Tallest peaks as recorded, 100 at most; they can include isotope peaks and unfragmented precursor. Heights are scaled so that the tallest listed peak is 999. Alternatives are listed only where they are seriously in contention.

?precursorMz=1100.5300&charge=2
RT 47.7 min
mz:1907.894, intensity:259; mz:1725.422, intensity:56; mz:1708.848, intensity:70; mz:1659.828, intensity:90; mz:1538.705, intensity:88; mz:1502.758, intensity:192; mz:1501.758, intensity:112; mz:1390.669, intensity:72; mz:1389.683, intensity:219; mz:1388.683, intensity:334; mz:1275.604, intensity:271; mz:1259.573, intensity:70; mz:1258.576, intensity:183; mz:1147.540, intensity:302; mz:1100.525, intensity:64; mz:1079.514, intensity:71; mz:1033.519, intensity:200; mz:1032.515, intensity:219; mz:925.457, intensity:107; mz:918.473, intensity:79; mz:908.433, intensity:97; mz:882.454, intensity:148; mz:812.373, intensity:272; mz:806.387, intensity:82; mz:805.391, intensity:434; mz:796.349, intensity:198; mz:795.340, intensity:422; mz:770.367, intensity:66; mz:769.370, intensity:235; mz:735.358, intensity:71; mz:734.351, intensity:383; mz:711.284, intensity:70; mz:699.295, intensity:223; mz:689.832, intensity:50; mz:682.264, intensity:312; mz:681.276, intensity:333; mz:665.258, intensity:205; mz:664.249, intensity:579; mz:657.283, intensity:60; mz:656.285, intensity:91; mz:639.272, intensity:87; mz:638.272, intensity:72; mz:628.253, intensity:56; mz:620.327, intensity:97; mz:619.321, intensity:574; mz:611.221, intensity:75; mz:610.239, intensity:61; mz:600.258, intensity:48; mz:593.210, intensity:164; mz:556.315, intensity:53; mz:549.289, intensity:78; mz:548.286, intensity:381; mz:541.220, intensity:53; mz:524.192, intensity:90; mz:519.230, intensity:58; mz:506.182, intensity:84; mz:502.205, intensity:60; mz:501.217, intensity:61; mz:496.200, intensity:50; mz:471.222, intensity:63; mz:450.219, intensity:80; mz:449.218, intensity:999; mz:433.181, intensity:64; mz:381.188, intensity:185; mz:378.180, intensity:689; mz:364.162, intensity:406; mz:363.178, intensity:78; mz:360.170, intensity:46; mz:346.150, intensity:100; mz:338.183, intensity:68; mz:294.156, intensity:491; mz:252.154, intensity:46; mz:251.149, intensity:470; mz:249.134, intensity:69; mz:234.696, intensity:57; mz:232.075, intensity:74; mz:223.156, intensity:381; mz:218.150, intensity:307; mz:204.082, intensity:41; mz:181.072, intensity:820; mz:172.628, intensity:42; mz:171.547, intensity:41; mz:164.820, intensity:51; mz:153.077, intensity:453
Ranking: {"[+43.0058]-HLSC[+57.0215]SALLQDNIADAVAC[+57.0215]AK": 0.99}
Molecular formula: C90H150N28O32S2; Calculated monoisotopic mass: 2199.0412 Da; Error: +1.9 ppm; Matched intensity: 63%; Protein match: Lysozyme C (LYZ, P61626); Residues: 96-115; Protein's organism: Homo sapiens; Residues whose order the peaks leave open: A19-K20
Assignments:
y2 218.15
y3 378.18
y4 449.22
y5 548.29
y6 619.32
y7 734.35
y8 805.39
y9 918.47
y10 1032.52
y11 1147.54
y12 1275.60
y13 1388.68
y14 1501.76
y16 1659.83
b1 181.07
b2 294.16
b3 381.19
b4 541.22
b5 628.25
b6 699.30
b7 812.37
b8 925.46
y3-H2O 360.17
y12-NH3 1258.58
b3-H2O 363.18
b5-H2O 610.24
b6-H2O 681.28
b12-NH3 2+ 689.83
a1 153.08
a5 600.26
parent 2+ 1100.53
internal AC[+57.0215]-CO 204.08
internal AC[+57.0215] 232.08
internal LQDN 471.22
y4 isotope 450.22
y5 isotope 549.29
y6 isotope 620.33
y7 isotope 735.36
y8 isotope 806.39
y10 isotope 1033.52
y12-NH3 isotope 1259.57
y13 isotope 1389.68
y14 isotope 1502.76

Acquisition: The analysed material came from Homo sapiens. Conditions of this sample: material: lung tissue; clinical group: lung squamous cell carcinoma tumor; method: label-free LC-MS/MS, Q Exactive, basic reversed-phase fractionation; fraction: bRPLC fraction 11. Fragmentation by HCD.